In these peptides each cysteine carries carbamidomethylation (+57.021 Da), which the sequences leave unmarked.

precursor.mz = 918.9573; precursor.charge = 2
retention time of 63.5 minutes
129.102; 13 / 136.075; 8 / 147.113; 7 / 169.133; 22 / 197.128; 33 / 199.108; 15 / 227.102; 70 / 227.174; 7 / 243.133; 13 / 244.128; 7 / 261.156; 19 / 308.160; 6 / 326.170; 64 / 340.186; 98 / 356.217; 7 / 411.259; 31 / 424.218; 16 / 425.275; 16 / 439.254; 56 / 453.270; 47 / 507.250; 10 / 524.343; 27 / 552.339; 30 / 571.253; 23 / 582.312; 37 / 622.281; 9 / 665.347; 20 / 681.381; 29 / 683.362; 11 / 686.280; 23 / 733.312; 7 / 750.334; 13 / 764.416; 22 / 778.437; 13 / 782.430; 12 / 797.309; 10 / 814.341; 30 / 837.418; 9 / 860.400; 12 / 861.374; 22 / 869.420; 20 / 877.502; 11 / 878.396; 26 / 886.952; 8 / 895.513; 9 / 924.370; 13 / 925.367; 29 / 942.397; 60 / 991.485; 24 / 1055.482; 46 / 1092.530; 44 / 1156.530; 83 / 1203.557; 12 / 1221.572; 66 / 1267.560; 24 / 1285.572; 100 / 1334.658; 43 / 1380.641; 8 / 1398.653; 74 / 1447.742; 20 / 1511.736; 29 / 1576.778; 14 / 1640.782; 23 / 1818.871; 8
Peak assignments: y1-H2O at 129.102; imm(Y) at 136.075; y1 at 147.113; a2 at 169.133; b2 at 197.128; internal PE-CO at 199.108; internal PE at 227.102; internal LL at 227.174; internal EL at 243.133; y2-NH3 at 244.128; y2 at 261.156; b3-H2O at 308.160; b3 at 326.170; internal PEL at 340.186; internal ELL at 356.217; a4 at 411.259; y3 at 424.218; b4 at 439.254; internal PELL at 453.270; a5 at 524.343; b5 at 552.339; y4 at 571.253; internal PELLE at 582.312; y5-CH4SO at 622.281; b6 at 681.381; internal PELLET at 683.362; y5 at 686.280; b7-H2O at 764.416; b7 at 782.430; y6-NH3 at 797.309; y6 at 814.341; y14-CH4SO++ at 837.418; y14++ at 869.420; b8-H2O at 877.502; y7-CH4SO at 878.396; precursor-CH4SO++ at 886.952; b8 at 895.513; y7-NH3 at 925.367; y7 at 942.397; y8-CH4SO at 991.485; y8 at 1055.482; y9-CH4SO at 1092.530; y9 at 1156.530; y10-CH4SO at 1221.572; y10-H2O at 1267.560; y10 at 1285.572; y11-CH4SO at 1334.658; y11-H2O at 1380.641; y11 at 1398.653; y12-CH4SO at 1447.742; y12 at 1511.736; y13-CH4SO at 1576.778; y13 at 1640.782
Potential peptides:
1. VPELLETIQQDM(ox)YNK (0.99)
PTMs: oxidation on M12
Intensity explained: 92%
Backbone bonds with an ion: 14 of 14
From protein: Proline--tRNA ligase (SMACR_01158, A0A8S8ZFQ8)
Position in protein: 422-436
Organism: Sordaria macrospora
Stretches of unproven order: none

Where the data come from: Sample species: Sordaria macrospora. Conditions of this sample: strain: R19027 (wild type); genotype: wild type; genome: PRJNA391581; material: mycelium; time: 7 days; medium: BMM liquid medium; method: trypsin digestion, pH 8. The proteins had been digested by trypsin.